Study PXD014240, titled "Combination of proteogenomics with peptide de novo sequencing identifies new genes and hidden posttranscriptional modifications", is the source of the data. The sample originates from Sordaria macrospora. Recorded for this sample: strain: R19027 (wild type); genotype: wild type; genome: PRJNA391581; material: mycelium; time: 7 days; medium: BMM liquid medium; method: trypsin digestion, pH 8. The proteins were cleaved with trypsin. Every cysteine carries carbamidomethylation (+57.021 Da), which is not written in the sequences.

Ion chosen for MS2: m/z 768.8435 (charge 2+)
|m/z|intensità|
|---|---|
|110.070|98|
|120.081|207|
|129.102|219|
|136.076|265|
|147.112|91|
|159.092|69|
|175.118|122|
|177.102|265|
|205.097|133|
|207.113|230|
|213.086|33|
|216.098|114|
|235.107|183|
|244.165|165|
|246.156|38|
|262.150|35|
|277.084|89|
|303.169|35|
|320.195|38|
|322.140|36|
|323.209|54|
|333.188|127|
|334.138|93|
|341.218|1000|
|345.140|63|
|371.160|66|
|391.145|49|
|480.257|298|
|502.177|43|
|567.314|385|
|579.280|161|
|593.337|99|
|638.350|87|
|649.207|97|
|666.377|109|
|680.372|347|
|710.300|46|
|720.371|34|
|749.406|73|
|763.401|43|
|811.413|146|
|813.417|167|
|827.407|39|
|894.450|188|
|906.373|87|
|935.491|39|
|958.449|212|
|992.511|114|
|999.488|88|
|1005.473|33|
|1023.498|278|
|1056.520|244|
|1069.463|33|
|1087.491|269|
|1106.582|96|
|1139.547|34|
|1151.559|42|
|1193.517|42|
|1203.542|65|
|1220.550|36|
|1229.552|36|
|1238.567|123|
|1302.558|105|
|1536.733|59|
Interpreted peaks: immonium F = 120.081, immonium Y = 136.076, y1 = 175.118, a2 = 207.113, b2 = 235.107, y2 = 246.156, b3 = 322.140, y3 = 333.188, internal-SQE = 345.140, y4 = 480.257, y5 = 593.337, y6 = 680.372, y7 = 811.413, y8-CH4SO = 894.450, y8 = 958.449, y9-CH4SO = 1023.498, y9 = 1087.491
Candidate: YASQEM[+15.9949]MSIFSAR
P(correct): 85%
Other possibilities: YASQEMM[+15.9949]SIFSAR [15%]
Same sequence; the site is what is uncertain.
PTMs: oxidation on M6
Elemental formula: C65H101N17O22S2
Theoretical neutral mass: 1535.6749 Da
Precursor mass error: -1.6 ppm
Matched intensity: 37%
Cleavages seen: 11 of 12
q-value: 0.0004
From protein: Adenylosuccinate lyase (SMACR_05360, A0A8S8ZNG2)
Position in protein: 15-27
Taxon: Sordaria macrospora